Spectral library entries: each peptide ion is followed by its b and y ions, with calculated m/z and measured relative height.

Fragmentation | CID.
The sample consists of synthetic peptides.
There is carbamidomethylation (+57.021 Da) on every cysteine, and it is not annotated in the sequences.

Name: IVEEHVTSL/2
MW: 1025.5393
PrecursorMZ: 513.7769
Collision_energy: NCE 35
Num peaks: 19
213.160 27 b(2)
219.134 25 y(2)
320.182 6 y(3)
342.202 3 b(3)
354.190 1 b(6)++
404.714 4 b(7)++
407.701 2 y(7)++
419.250 3 y(4)
448.230 22 b(8)++
457.235 9 y(8)++
471.245 3 b(4)
556.309 4 y(5)
608.304 5 b(5)
685.352 9 y(6)
707.372 14 b(6)
808.420 44 b(7)
814.394 100 y(7)
895.452 16 b(8)
913.463 11 y(8)

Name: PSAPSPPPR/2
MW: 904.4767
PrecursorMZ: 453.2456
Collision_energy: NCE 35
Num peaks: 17
185.092 8 b(2)
233.642 5 y(4)++
256.129 26 b(3)
272.172 2 y(2)
277.158 2 y(5)++
325.685 21 y(6)++
353.182 2 b(4)
361.203 17 y(7)++
369.224 2 y(3)
404.719 2 y(8)++
440.214 6 b(5)
466.277 16 y(4)
537.267 1 b(6)
553.309 7 y(5)
650.362 100 y(6)
721.399 17 y(7)
808.431 8 y(8)

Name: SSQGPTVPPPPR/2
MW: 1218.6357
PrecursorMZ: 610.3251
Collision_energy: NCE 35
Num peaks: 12
360.151 2 b(4)
369.224 1 y(3)
430.753 1 y(8)++
466.277 6 y(4)
523.293 8 y(10)++
563.330 100 y(5)
657.320 33 b(7)
662.398 2 y(6)
754.373 1 b(8)
851.426 1 b(9)
860.499 5 y(8)
917.520 5 y(9)

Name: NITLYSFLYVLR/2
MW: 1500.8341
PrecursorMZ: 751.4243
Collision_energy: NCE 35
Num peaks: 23
228.134 14 b(2)
288.203 17 y(2)
329.182 8 b(3)
387.271 31 y(3)
442.266 14 b(4)
530.795 3 y(8)++
550.335 83 y(4)
587.337 17 y(9)++
605.329 36 b(5)
637.861 28 y(10)++
663.419 31 y(5)
692.361 19 b(6)
694.403 22 y(11)++
810.487 31 y(6)
839.430 14 b(7)
897.519 72 y(7)
952.514 50 b(8)
1060.583 100 y(8)
1115.577 22 b(9)
1173.667 31 y(9)
1214.646 22 b(10)
1274.714 81 y(10)
1327.730 25 b(11)

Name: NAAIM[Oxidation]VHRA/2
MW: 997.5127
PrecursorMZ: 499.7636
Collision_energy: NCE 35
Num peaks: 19
186.087 30 b(2)
241.645 2 y(4)++
246.156 30 y(2)
257.124 47 b(3)
315.163 8 y(5)++
370.208 22 b(4)
371.705 20 y(6)++
377.189 2 b(7)++
383.215 43 y(3)
407.224 100 y(7)++
442.742 23 y(8)++
455.240 89 b(8)++
482.283 86 y(4)
517.244 7 b(5)
616.312 11 b(6)
629.319 78 y(5)
742.403 67 y(6)
753.371 34 b(7)
813.440 36 y(7)

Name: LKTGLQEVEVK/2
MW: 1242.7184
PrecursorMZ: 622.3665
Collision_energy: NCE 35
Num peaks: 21
242.186 17 b(2)
246.181 12 y(2)
343.234 4 b(3)
375.224 4 y(3)
400.255 2 b(4)
474.292 7 y(4)
499.779 2 b(9)++
501.777 3 y(9)++
513.340 7 b(5)
549.314 2 b(10)++
565.824 26 y(10)++
603.335 16 y(5)
641.398 3 b(6)
731.393 14 y(6)
770.441 6 b(7)
844.477 6 y(7)
869.509 8 b(8)
901.499 29 y(8)
998.552 28 b(9)
1002.547 100 y(9)
1097.620 13 b(10)

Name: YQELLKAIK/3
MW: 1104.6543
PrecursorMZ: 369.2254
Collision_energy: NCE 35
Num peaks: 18
130.602 5 y(2)++
147.113 33 y(1)
230.168 5 y(4)++
260.197 2 y(2)
286.710 5 y(5)++
292.129 26 b(2)
331.234 12 y(3)
343.252 26 y(6)++
407.773 97 y(7)++
421.172 5 b(3)
423.740 2 b(7)++
459.329 9 y(4)
471.803 100 y(8)++
480.282 5 b(8)++
534.256 7 b(4)
572.413 5 y(5)
647.340 3 b(5)
846.472 5 b(7)

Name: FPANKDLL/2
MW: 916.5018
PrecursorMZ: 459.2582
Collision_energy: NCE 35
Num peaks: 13
132.102 2 y(1)
245.186 13 y(2)
316.166 3 b(3)
337.198 3 y(6)++
385.724 100 y(7)++
393.711 38 b(7)++
430.208 6 b(4)
488.308 2 y(4)
558.303 3 b(5)
602.351 6 y(5)
673.388 40 y(6)
770.441 11 y(7)
786.414 20 b(7)

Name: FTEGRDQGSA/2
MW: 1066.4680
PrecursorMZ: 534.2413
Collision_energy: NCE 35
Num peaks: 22
177.087 10 y(2)
234.108 7 y(3)
249.123 35 b(2)
353.661 1 b(6)++
362.167 10 y(4)
378.166 7 b(3)
410.183 19 y(8)++
417.691 7 b(7)++
435.187 5 b(4)
446.201 6 b(8)++
460.707 16 y(9)++
477.194 4 y(5)
489.717 62 b(9)++
591.289 10 b(5)
633.295 4 y(6)
690.317 45 y(7)
706.315 20 b(6)
819.359 100 y(8)
834.374 29 b(7)
891.396 20 b(8)
920.407 10 y(9)
978.428 1 b(9)

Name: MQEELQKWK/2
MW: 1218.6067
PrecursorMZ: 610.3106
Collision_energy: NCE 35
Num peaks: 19
260.106 22 b(2)
333.192 24 y(2)
351.719 1 y(5)++
389.149 13 b(3)
444.218 3 b(7)++
461.287 17 y(3)
480.761 9 y(7)++
518.192 12 b(4)
537.258 17 b(8)++
544.790 23 y(8)++
589.346 28 y(4)
631.276 9 b(5)
702.430 28 y(5)
759.334 13 b(6)
831.472 36 y(6)
887.429 10 b(7)
960.515 100 y(7)
1073.508 26 b(8)
1088.573 7 y(8)

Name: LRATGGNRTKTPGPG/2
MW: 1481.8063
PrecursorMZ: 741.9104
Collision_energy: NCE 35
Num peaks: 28
230.114 16 y(3)
270.192 16 b(2)
327.166 81 y(4)
329.182 12 y(7)++
341.230 12 b(3)
407.233 6 y(8)++
413.736 6 b(8)++
428.214 19 y(5)
442.277 12 b(4)
499.299 12 b(5)
521.275 6 y(11)++
528.307 66 b(10)++
556.320 84 b(6)
571.799 22 y(12)++
578.831 34 b(11)++
607.318 9 y(13)++
655.868 88 b(13)++
657.357 28 y(7)
670.363 31 b(7)
685.368 19 y(14)++
704.394 50 b(14)++
813.458 12 y(8)
826.464 19 b(8)
927.512 16 b(9)
1041.544 50 y(11)
1055.607 3 b(10)
1142.591 34 y(12)
1213.628 100 y(13)

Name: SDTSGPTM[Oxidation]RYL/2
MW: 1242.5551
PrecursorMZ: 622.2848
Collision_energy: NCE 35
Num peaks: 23
203.066 4 b(2)
295.165 7 y(2)
304.114 10 b(3)
391.146 6 b(4)
398.705 7 y(6)++
427.215 10 y(7)++
448.167 13 b(5)
451.266 23 y(3)
470.731 15 y(8)++
475.206 4 b(9)++
521.255 73 y(9)++
556.737 100 b(10)++
578.769 1 y(10)++
598.302 14 y(4)
646.268 3 b(7)
699.349 3 y(5)
793.303 8 b(8)
796.402 56 y(6)
853.424 61 y(7)
940.456 25 y(8)
949.404 13 b(9)
1041.503 4 y(9)
1112.468 3 b(10)

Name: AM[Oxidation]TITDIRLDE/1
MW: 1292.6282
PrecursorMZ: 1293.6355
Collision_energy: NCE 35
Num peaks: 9
532.273 4 y(4)
645.357 100 y(5)
760.384 3 y(6)
861.431 2 y(7)
918.471 4 b(8)
974.515 2 y(8)
1031.555 4 b(9)
1075.563 8 y(9)
1146.582 64 b(10)

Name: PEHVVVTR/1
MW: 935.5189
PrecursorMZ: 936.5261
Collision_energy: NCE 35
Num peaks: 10
364.162 9 b(3)
375.235 2 y(3)
463.230 19 b(4)
474.303 2 y(4)
562.298 31 b(5)
573.372 3 y(5)
661.367 30 b(6)
710.431 100 y(6)
762.414 18 b(7)
839.473 4 y(7)